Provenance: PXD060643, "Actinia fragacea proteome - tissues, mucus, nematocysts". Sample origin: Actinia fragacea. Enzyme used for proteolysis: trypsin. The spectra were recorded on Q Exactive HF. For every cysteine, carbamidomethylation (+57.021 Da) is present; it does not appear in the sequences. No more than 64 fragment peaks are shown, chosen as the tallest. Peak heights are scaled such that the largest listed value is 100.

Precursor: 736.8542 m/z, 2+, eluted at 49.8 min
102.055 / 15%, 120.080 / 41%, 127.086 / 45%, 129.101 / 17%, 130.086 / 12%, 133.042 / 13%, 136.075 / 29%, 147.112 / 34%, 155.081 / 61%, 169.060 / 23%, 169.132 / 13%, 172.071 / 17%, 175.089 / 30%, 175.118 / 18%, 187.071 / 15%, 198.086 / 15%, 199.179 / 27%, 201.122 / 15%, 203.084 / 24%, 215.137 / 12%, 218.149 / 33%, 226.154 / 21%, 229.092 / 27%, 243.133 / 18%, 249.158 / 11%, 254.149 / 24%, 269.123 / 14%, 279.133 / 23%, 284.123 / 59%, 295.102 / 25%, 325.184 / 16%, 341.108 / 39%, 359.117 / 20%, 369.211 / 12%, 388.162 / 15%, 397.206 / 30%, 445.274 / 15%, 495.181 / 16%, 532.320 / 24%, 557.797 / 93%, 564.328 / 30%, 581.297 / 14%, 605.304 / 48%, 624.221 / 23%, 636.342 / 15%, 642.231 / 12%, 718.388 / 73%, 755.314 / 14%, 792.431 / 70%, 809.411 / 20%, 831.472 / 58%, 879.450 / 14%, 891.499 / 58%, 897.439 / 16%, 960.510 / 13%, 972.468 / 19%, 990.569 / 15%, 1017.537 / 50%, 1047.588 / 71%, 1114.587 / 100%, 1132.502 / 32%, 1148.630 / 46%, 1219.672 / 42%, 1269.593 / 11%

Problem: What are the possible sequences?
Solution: EGGDPGEIICNIAK
Assignment confidence: 0.99

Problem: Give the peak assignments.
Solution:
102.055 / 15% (a1), 120.080 / 41% (?), 127.086 / 45% (?), 129.101 / 17% (y1-H2O), 130.086 / 12% (y1-NH3), 133.042 / 13% (imm(C(cam))), 136.075 / 29% (?), 147.112 / 34% (y1), 155.081 / 61% (?), 169.060 / 23% (b2-H2O), 169.132 / 13% (?), 172.071 / 17% (?), 175.089 / 30% (?), 175.118 / 18% (?), 187.071 / 15% (b2), 198.086 / 15% (?), 199.179 / 27% (?), 201.122 / 15% (y2-NH3), 203.084 / 24% (?), 215.137 / 12% (?), 218.149 / 33% (y2), 226.154 / 21% (?), 229.092 / 27% (?), 243.133 / 18% (?), 249.158 / 11% (?), 254.149 / 24% (?), 269.123 / 14% (?), 279.133 / 23% (?), 284.123 / 59% (PGE internal), 295.102 / 25% (?), 325.184 / 16% (?), 341.108 / 39% (b4-H2O), 359.117 / 20% (b4), 369.211 / 12% (?), 388.162 / 15% (ICN internal), 397.206 / 30% (PGEI internal), 445.274 / 15% (y4), 495.181 / 16% (b6-H2O), 532.320 / 24% (?), 557.797 / 93% (y10++), 564.328 / 30% (?), 581.297 / 14% (?), 605.304 / 48% (y5), 624.221 / 23% (b7-H2O), 636.342 / 15% (?), 642.231 / 12% (b7), 718.388 / 73% (y6), 755.314 / 14% (b8), 792.431 / 70% (?), 809.411 / 20% (?), 831.472 / 58% (y7), 879.450 / 14% (?), 891.499 / 58% (?), 897.439 / 16% (?), 960.510 / 13% (y8), 972.468 / 19% (?), 990.569 / 15% (?), 1017.537 / 50% (y9), 1047.588 / 71% (?), 1114.587 / 100% (y10), 1132.502 / 32% (?), 1148.630 / 46% (?), 1219.672 / 42% (?), 1269.593 / 11% (?)